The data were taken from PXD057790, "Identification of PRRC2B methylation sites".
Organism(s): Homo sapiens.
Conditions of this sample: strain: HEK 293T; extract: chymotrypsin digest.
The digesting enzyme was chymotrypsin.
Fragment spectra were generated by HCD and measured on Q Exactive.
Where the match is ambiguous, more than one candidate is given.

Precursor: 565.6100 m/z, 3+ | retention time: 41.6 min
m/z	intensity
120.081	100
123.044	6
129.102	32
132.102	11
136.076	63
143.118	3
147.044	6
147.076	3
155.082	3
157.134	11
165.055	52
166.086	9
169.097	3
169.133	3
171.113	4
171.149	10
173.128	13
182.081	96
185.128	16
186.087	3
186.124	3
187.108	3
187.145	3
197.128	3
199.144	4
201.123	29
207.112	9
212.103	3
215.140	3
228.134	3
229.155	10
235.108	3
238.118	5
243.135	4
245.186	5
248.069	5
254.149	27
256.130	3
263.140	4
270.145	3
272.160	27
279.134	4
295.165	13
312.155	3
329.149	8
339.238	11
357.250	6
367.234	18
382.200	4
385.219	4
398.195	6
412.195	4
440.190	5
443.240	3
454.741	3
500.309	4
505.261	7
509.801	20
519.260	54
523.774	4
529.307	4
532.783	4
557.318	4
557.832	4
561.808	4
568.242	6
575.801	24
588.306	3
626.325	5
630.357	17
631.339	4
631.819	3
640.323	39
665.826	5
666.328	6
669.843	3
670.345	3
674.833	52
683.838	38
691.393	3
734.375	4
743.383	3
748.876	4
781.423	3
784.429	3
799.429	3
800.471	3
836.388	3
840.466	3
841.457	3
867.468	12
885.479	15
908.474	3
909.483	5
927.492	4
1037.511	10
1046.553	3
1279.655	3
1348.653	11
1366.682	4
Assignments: 182.08 y1, 329.15 y2, 440.19 b4, 568.24 b5, 398.20 b7 2+, 908.47 b8, 454.74 b8 2+, 1037.51 b9, 519.26 b9 2+, 575.80 b10 2+, 1279.66 b11, 640.32 b11 2+, 1366.68 b12, 683.84 b12 2+, 631.82 b11-NH3 2+, 1348.65 b12-H2O, 674.83 b12-H2O 2+, 147.08 a2, 412.20 a4, 207.11 internal SF-CO, 215.14 internal IE-CO, 235.11 internal SF, 243.14 internal IE, 120.08 F immonium, 136.08 Y immonium
Best candidate: SSQHQARIEIESFY (confidence 99%)
Modified residues: none
Formula: C74H111N21O25
Monoisotopic mass: 1693.8060 Da
Precursor mass error: +1.3 ppm
Bonds covered: 9 of 13
Protein match: Endoplasmic reticulum chaperone BiP (HSPA5, P11021)
Residues: 300-313
Species: Homo sapiens
Neutral mass: 1693.808 Da
Order not shown by the fragments: S1-H4, A6-R7